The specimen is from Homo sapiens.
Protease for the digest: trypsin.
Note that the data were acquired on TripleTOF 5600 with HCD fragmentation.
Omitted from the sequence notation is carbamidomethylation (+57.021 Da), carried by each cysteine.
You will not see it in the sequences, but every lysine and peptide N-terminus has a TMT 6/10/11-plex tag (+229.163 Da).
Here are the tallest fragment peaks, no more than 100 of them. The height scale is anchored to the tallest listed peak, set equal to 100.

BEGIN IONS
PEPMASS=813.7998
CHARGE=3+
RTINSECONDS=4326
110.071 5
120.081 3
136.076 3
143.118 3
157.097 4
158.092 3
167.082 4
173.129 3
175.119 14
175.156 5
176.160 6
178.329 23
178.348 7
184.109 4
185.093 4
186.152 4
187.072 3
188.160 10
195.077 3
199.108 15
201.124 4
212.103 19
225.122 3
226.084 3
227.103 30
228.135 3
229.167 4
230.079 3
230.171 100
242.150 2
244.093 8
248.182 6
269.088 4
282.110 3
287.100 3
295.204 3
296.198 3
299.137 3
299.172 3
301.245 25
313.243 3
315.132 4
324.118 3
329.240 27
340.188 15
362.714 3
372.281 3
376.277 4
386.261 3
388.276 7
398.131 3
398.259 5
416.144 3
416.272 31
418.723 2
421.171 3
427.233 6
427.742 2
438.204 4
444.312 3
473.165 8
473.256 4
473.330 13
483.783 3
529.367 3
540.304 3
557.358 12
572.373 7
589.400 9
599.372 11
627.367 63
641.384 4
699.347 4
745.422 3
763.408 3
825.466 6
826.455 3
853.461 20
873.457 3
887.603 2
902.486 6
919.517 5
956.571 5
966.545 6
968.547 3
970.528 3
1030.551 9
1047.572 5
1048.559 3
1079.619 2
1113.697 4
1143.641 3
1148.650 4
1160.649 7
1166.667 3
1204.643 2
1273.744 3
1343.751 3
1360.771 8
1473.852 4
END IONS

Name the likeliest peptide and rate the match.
{"VSPNPELLSLLQNSEGKR": "high"}

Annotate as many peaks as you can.
  158.092 y1-NH3
  175.119 y1
  230.171 whole tag
  295.204 y3^2+
  299.137 internal SPN
  301.245 a1
  329.240 b1
  340.188 internal PEL
  388.276 a2
  398.259 b2-H2O
  416.272 b2
  540.304 internal PELLS
  572.373 y3-NH3
  589.400 y3
  599.372 a4
  627.367 b4
  825.466 a6
  853.461 b6
  902.486 y6-NH3
  919.517 y6
  966.545 b7
  1030.551 y7-NH3
  1047.572 y7
  1079.619 b8
  1143.641 y8-NH3
  1148.650 b9-H2O
  1160.649 y8
  1166.667 b9
  1273.744 y9
  1343.751 y10-NH3
  1360.771 y10
  1473.852 y11

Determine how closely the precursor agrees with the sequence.
Taking 813.8039 as the calculated m/z, the error equals -5.0 ppm.